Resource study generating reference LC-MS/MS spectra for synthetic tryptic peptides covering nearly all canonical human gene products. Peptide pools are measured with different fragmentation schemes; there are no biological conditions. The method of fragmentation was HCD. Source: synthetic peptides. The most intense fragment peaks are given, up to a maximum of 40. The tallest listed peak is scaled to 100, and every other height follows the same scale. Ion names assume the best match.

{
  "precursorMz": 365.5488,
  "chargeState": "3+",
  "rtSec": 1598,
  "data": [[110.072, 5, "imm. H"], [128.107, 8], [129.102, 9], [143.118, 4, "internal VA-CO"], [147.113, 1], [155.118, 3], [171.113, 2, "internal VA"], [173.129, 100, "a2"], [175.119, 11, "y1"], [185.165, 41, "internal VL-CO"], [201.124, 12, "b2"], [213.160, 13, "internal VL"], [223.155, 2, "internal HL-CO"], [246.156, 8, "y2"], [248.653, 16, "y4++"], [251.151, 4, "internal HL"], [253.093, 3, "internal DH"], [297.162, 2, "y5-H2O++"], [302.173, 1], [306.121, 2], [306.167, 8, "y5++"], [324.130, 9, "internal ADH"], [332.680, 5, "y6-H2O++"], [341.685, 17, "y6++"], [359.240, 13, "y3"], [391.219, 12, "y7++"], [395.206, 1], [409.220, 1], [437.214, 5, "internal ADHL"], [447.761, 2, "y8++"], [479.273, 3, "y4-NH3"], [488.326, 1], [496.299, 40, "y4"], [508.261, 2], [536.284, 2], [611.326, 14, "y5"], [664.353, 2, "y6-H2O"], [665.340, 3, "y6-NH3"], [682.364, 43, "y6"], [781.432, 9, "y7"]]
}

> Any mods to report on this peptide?
The answer is no.

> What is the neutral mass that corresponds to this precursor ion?
It comes to 1093.625 Da, via (m/z − 1.00728) × 3.

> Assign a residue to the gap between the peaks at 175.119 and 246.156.
The gap is 71.037, which matches alanine (A), residue mass 71.037.

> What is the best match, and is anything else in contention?
TVLVADHLAR (0.99)